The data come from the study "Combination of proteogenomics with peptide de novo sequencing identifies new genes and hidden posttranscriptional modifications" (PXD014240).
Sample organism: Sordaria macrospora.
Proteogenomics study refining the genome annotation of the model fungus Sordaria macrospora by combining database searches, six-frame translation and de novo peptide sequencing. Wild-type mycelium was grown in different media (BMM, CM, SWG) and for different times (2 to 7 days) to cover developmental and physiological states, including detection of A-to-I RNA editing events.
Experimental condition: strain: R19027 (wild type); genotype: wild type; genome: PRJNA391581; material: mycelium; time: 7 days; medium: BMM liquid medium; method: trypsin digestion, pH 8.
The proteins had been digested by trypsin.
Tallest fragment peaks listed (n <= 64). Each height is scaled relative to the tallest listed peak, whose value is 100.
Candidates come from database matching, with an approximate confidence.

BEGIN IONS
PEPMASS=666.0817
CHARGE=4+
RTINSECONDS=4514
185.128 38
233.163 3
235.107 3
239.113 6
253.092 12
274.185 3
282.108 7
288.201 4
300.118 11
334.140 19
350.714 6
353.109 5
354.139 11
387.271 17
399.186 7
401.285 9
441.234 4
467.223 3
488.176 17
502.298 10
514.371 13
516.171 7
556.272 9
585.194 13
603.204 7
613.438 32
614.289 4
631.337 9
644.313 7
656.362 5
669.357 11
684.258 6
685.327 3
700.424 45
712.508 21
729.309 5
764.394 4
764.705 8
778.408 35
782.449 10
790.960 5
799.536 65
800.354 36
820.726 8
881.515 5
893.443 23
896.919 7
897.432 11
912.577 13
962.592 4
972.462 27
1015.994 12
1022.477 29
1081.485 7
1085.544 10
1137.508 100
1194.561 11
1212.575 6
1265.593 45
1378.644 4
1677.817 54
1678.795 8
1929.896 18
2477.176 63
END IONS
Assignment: AIADFLTHDPTTLKDEDFEDIVR 99%
Modified residues: none | Intensity explained: 52% | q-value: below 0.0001 | Order not fixed by the main ion series: A1-I2, A3-L6, P10-L13, V22-R23
Explained peaks: 1137.508 = y9 | 2477.176 = y21 | 1677.817 = y14 | 1265.593 = y10 | 185.128 = b2 | 778.408 = y6 | 1022.477 = y8 | 893.443 = y7 | 334.140 = int ADF | 1929.896 = y16 | 387.271 = y3 | 253.092 = int HD | 1015.994 = b18²⁺ | 1194.561 = b21²⁺ | 354.139 = int THD | 502.298 = y4 | 631.337 = b6 | 896.919 = y15²⁺ | 239.113 = int TH | 656.362 = int PTTLKD | 467.223 = int LTHD | 274.185 = y2